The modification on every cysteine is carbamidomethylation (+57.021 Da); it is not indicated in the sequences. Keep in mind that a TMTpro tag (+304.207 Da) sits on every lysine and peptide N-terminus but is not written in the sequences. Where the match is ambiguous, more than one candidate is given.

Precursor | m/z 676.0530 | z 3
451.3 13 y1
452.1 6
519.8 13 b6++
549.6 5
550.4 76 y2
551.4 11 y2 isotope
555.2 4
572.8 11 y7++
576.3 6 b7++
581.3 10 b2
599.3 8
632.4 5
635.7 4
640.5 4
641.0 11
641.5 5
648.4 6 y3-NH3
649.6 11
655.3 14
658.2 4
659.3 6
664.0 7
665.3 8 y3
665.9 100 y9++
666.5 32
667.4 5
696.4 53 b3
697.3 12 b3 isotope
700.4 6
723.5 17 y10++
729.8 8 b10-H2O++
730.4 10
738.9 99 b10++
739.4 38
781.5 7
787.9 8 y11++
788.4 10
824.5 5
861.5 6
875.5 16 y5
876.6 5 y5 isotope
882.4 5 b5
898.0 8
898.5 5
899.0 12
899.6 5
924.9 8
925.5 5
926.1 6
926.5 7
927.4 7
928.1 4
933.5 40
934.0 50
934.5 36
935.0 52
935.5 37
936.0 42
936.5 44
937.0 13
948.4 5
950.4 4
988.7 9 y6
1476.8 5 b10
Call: FEN[+0.9840]GERLPLDVK (99%)
Chemical formula: C79[13C]14H150N18[15N]4O27; Calculated mass: 2025.1392 Da; Precursor mass error: -1.0 ppm; Intensity explained: 45%; Neutral mass: 2025.137 Da

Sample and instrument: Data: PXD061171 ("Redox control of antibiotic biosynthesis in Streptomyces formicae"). The sample derives from Streptomyces formicae. The sample: material: whole-cell biomass; medium: SFM agar; time: 5 days growth. Digestion of the proteins employed trypsin. The peptide ions were fragmented by CID; the mass spectrometer was Orbitrap Eclipse. MS2 resolution: low (0.5 m/z tolerance).